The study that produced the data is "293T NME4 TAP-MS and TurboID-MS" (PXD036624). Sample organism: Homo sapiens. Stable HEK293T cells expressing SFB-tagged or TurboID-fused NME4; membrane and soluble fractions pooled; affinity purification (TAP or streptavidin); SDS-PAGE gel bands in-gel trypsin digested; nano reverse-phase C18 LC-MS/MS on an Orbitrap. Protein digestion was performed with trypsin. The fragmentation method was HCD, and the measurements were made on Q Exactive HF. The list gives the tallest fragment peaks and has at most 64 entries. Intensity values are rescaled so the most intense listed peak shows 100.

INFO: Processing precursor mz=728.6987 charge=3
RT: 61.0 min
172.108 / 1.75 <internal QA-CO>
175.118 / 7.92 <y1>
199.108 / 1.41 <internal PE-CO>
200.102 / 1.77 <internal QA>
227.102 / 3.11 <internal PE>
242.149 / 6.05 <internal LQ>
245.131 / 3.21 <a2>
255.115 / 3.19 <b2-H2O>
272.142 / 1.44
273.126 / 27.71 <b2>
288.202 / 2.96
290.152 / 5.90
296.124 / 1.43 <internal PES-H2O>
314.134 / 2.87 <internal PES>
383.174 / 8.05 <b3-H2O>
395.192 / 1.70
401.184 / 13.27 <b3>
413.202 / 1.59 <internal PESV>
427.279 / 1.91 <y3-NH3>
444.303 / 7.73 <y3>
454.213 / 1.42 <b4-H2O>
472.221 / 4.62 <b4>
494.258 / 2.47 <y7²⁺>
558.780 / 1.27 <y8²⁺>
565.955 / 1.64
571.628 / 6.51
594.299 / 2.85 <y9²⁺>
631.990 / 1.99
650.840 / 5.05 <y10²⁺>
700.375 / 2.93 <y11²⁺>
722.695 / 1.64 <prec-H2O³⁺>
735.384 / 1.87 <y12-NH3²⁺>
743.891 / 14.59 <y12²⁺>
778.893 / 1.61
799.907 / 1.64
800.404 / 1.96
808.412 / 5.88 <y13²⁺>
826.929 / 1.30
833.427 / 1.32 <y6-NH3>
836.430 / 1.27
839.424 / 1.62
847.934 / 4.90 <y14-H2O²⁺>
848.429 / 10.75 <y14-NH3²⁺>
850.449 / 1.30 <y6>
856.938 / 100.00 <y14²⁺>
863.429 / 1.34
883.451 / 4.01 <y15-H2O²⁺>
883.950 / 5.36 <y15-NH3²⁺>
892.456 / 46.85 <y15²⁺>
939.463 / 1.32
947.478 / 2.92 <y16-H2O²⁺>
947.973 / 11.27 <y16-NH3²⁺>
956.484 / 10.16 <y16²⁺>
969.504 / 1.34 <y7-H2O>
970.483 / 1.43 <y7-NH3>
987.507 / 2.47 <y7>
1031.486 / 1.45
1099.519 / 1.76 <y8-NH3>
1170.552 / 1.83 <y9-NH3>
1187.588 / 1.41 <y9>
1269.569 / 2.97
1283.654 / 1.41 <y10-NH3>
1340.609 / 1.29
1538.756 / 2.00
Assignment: [Formyl]-MLQAPESVLAEHYQDLRR (80%); alternatively none of these (20%)
Neutral mass: 2183.074 Da